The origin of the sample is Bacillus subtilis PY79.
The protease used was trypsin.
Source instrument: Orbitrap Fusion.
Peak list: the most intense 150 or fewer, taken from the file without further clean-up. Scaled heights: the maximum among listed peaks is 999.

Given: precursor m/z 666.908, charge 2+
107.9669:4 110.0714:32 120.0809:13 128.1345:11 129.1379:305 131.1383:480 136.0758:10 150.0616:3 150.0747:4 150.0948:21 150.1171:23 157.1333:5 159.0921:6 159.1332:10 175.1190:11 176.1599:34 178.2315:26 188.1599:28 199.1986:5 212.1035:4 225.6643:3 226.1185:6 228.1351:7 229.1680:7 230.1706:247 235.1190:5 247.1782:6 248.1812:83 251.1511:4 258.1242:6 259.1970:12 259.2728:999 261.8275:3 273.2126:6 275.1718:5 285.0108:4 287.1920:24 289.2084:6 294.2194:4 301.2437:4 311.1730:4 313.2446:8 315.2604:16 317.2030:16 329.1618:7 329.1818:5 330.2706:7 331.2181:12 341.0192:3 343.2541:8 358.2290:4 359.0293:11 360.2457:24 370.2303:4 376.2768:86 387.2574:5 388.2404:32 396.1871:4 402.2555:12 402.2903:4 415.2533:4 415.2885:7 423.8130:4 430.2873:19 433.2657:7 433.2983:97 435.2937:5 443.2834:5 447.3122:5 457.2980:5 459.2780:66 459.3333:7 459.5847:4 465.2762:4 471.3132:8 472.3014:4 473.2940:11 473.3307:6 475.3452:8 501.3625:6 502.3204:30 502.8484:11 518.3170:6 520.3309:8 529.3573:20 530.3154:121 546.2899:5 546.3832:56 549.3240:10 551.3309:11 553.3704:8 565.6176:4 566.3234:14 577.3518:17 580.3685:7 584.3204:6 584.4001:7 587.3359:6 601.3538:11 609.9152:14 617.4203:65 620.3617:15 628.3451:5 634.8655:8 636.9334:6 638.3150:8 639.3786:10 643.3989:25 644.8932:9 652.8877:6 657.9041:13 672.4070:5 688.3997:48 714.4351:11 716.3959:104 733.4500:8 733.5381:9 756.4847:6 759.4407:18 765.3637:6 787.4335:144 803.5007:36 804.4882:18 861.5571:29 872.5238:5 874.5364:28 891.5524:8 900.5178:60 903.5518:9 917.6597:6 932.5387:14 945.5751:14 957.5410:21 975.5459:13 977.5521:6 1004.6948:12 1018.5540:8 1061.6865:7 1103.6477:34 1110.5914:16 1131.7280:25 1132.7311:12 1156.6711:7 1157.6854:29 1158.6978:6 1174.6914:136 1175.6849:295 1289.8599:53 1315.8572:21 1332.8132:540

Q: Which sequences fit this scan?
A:
  [+229.1629]-GTAAWAIGK[+229.1629], 99%

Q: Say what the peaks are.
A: reporter (128.1345); reporter (129.1379); reporter (131.1383); imm(W) (159.0921); cleaved tag (230.1706); a1 (259.1970); b1 (287.1920); int(AAW) (329.1618); a2 (360.2457); b2-18 (370.2303); y1 (376.2768); b2 (388.2404); y5^2+ (402.2555); y2-18 (415.2885); y2 (433.2983); b3 (459.2780); y7^2+ (473.2940); a4 (502.3204); y3-17 (529.3573); b4 (530.3154); y3 (546.3832); y4 (617.4203); prec-18^2+ (657.9041); a5 (688.3997); b5 (716.3959); a6 (759.4407); b6 (787.4335); y5 (803.5007); a7 (872.5238); y6 (874.5364); b7 (900.5178); y7 (945.5751); b8 (957.5410); prec (1332.8132)

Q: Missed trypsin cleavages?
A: None were missed.

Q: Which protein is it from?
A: Epoxyqueuosine reductase (queG, P97030), residues 334 to 342.

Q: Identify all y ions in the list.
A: y1, y2, y3, y4, y5, y6 and y7.